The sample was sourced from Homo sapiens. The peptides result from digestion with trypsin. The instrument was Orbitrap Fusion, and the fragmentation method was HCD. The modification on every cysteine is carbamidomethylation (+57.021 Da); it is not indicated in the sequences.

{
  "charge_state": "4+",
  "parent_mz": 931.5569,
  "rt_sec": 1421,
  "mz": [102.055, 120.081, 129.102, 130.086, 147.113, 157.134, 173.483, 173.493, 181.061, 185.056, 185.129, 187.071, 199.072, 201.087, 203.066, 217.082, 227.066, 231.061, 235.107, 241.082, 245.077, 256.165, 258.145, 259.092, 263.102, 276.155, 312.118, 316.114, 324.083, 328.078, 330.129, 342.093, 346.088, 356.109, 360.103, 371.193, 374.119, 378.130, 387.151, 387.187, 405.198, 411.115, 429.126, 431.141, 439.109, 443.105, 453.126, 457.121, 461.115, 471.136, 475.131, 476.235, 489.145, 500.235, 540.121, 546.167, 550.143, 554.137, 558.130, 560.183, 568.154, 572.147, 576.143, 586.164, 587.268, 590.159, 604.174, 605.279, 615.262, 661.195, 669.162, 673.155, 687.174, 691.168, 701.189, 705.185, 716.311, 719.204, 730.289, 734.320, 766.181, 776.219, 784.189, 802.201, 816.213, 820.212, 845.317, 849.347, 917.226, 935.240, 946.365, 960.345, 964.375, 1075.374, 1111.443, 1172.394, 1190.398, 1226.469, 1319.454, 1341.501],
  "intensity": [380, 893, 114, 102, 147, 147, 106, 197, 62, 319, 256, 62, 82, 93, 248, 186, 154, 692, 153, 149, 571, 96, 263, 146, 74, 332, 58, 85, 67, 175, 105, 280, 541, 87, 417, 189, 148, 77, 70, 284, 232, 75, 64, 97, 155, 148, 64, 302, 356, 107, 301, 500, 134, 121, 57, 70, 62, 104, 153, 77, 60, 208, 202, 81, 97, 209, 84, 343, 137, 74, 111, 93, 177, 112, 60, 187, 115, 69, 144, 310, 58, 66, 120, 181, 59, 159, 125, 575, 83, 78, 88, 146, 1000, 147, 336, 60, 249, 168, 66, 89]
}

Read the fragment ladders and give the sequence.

Given a precursor m/z of 931.5569 and a charge of 4+, the neutral mass equals 3722.198 Da.

y ions, from the C-terminus, starting at water plus a proton (19.018):
y1 147.113: +128.095 = K
y2 276.155: +129.042 = E
y3 405.198: +129.043 = E
y4 476.235: +71.037 = A
y5 605.279: +129.044 = E
y6 734.320: +129.041 = E
y7 849.347: +115.027 = D
y8 964.375: +115.028 = D
y9 1111.443: +147.068 = F
y10 1226.469: +115.026 = D
y11 1341.501: +115.032 = D
From: last y ion; to: whole peptide (MH+); difference: 2381.70 = an unread stretch

We read the b series from the N-terminus, starting from a proton (1.007):
b2 185.129: +184.122 = possibly A + L/I (order not shown)
b3 256.165: +71.036 = A
b4 371.193: +115.028 = D
b5 500.235: +129.042 = E
b6 615.262: +115.027 = D
b7 730.289: +115.027 = D
b8 845.317: +115.028 = D
b9 960.345: +115.028 = D
b10 1075.374: +115.029 = D
b11 1190.398: +115.024 = D

Joining the ladders at b 1190.398 and y 1341.501: 1192.31 = an unread stretch

Reading, N- to C-terminus: <gap 184.122>ADEDDDDDD<gap 1192.31>DDFDDEEAEEK (unresolved stretches are given as masses).

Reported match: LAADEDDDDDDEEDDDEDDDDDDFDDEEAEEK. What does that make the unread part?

184.122 = LA (calculated 184.121)
1192.31 = EEDDDEDDDD (calculated 1192.316)
The whole peptide comes to 3722.195 Da, against 3722.198 measured.

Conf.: secure, 99%
Annotation:
102.055  E immonium
120.081  F immonium
129.102  y1-H2O
130.086  y1-NH3
147.113  y1
157.134  a2
185.129  b2
187.071  int(AD)
201.087  int(EA)
203.066  int(DD-CO)
217.082  int(DE-CO)
227.066  int(DE-H2O)
231.061  int(DD)
235.107  int(DF-CO)
241.082  int(EE-H2O)
245.077  int(DE)
256.165  b3
258.145  y2-H2O
259.092  int(EE)
263.102  int(DF)
276.155  y2
312.118  int(EEA-H2O)
316.114  int(ADE)
330.129  int(EEA)
342.093  int(DED-H2O)
346.088  int(DDD)
356.109  int(DEE-H2O)
360.103  int(DED)
371.193  b4
374.119  int(DEE)
378.130  int(DDF)
387.151  int(AADE)
387.187  y3-H2O
405.198  y3
431.141  int(ADED)
461.115  int(DDDD)
475.131  int(DEDD)
476.235  y4
489.145  int(DDEE)
500.235  b5
587.268  y5-H2O
605.279  y5
615.262  b6
716.311  y6-H2O
730.289  b7
734.320  y6
845.317  b8
849.347  y7
946.365  y8-H2O
960.345  b9
964.375  y8
1075.374  b10
1111.443  y9
1172.394  b11-H2O
1190.398  b11
1226.469  y10
1341.501  y11